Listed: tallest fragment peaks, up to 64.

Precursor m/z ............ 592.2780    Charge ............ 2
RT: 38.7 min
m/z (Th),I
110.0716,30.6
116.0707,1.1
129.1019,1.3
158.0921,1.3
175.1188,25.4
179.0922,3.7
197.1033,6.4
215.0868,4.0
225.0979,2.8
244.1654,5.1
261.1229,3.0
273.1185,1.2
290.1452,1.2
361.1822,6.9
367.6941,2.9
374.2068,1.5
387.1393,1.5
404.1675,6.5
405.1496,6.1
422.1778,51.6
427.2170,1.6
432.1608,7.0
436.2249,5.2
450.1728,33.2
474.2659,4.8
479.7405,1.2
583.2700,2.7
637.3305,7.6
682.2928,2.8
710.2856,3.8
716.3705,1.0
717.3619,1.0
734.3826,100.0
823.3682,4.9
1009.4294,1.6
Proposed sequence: [-17.0265]-QNSHPYLADR
Match confidence: 99%
Modified residues: cyclisation to pyroglutamate on the N-terminus
Formula: C51H74N16O17
Precursor error: -0.3 ppm
Matched intensity: 91%
Source protein: RNA-binding protein 7 (Rbm7, Q9CQT2)
Location: 201-210
Taxon: Mus musculus
Neutral mass: 1182.541 Da
Fragment matches:
  175.1188 y1
  290.1452 y2
  361.1822 y3
  474.2659 y4
  637.3305 y5
  734.3826 y6
  367.6941 y6^2+
  436.2249 y7^2+
  479.7405 y8^2+
  450.1728 b4
  710.2856 b6
  823.3682 b7
  1009.4294 b9
  158.0921 y1-NH3
  273.1185 y2-NH3
  716.3705 y6-H2O
  717.3619 y6-NH3
  427.2170 y7-H2O^2+
  432.1608 b4-H2O
  422.1778 a4
  682.2928 a6
  583.2700 parent-H2O^2+
  197.1033 int SH-CO
  225.0979 int SH
  261.1229 int PY
  374.2068 int PYL
  110.0716 immonium H

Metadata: Sample: Mus musculus. Sample conditions: strain: mHippoE-2; material: hippocampal cell line lysate; extract: RNA pulldown, streptavidin-agarose, biotin elution. Protease for the digest: trypsin. Analysis was carried out on Q Exactive HF.